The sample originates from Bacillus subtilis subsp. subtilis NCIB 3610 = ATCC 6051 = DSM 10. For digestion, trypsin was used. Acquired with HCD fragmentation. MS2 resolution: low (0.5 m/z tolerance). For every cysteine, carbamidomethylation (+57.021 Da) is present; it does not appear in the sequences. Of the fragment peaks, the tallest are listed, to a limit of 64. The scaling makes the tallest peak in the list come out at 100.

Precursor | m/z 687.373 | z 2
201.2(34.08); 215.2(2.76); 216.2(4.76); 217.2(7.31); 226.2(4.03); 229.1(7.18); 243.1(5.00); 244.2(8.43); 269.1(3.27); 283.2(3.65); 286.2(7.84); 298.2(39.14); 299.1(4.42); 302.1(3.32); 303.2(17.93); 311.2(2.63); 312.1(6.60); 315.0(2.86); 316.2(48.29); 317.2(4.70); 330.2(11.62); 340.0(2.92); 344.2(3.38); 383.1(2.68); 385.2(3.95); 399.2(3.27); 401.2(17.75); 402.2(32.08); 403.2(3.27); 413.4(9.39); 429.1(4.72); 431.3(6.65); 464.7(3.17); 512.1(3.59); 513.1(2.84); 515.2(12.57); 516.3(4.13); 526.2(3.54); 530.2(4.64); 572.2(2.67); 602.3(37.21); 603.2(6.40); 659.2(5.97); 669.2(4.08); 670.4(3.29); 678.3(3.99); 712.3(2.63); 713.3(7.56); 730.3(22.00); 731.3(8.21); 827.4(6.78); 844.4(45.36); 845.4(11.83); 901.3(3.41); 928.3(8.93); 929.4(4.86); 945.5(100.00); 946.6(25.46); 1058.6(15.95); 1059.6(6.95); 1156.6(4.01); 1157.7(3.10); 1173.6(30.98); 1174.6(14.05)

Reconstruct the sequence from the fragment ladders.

For the precursor at m/z 687.373 in charge state 2+, the neutral mass is 1372.731 Da.

y ions read from the C-terminal end; the starting point is water plus a proton (19.018):
y2 303.2: +284.2 = a mass that would fit F + H, or H + M(+15.99), or K/Q + R
y3 402.2: +99.0 = V
y4 515.2: +113.0 = L/I
y5 602.3: +87.1 = S
y6 730.3: +128.0 = K/Q
y7 844.4: +114.1 = N
y8 945.5: +101.1 = T
y9 1058.6: +113.1 = L/I
y10 1173.6: +115.0 = D
From the final y ion to the whole peptide (MH+): 200.1 = a mass that would fit A + E, or L/I + S, or T + V

Stepping through the b ions from the N-terminus, beginning from a proton (1.007):
b2 201.2: +200.2 = a mass that would fit A + E, or L/I + S, or T + V
b3 316.2: +115.0 = D
b4 429.1: +112.9 = L/I
b5 530.2: +101.1 = T

From these steps alone: [gap 200.2]DLTN(K/Q)SLV[gap 284.2]. L = Leu or Ile.

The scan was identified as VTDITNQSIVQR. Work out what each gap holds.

- VT: calculated 200.116, observed 200.2
- QR: calculated 284.160, observed 284.2
Total: 1372.731 Da calculated, 1372.731 Da from the precursor.

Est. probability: 0.99
Labelled peaks:
m/z 201.2: b2
m/z 286.2: y2-NH3
m/z 298.2: b3-H2O
m/z 303.2: y2
m/z 316.2: b3
m/z 385.2: y3-NH3
m/z 401.2: a4
m/z 402.2: y3
m/z 403.2: y3 M+1
m/z 429.1: b4
m/z 515.2: y4
m/z 516.3: y4 M+1
m/z 530.2: b5
m/z 602.3: y5
m/z 603.2: y5 M+1
m/z 678.3: prec-H2O(2+)
m/z 712.3: y6-H2O
m/z 713.3: y6-NH3
m/z 730.3: y6
m/z 731.3: y6 M+1
m/z 827.4: y7-NH3
m/z 844.4: y7
m/z 845.4: y7 M+1
m/z 945.5: y8
m/z 946.6: y8 M+1
m/z 1058.6: y9
m/z 1059.6: y9 M+1
m/z 1156.6: y10-NH3
m/z 1157.7: y10-NH3 M+1
m/z 1173.6: y10
m/z 1174.6: y10 M+1